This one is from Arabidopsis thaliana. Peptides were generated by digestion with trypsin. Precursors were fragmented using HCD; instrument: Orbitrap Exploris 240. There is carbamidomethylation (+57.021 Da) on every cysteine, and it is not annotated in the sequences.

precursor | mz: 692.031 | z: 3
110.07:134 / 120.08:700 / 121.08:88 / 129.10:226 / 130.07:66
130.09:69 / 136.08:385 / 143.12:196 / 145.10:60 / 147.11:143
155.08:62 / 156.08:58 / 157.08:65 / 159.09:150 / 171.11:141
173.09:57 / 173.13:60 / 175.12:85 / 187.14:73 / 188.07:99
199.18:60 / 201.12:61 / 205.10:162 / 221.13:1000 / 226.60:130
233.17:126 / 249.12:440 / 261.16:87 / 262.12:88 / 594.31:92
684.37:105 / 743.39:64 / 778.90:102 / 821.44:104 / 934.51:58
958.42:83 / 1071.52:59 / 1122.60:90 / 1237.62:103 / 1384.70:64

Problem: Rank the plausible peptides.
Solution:
  TFVGIATFDSTIHFYNLK | 0.99

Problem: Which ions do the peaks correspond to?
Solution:
221.13	a2
120.08	Imm-F
249.12	b2
136.08	Imm-Y
129.10	y1-H2O
143.12	internal GI-CO
147.11	y1
171.11	internal GI
110.07	Imm-H
684.37	y5
821.44	y6
1237.62	y10
778.90	y13 2+
1122.60	y9
130.09	y1-NH3
743.39	y12 2+
1384.70	y11
155.08	internal AT-H2O
145.10	internal AT-CO
934.51	y7
173.09	internal AT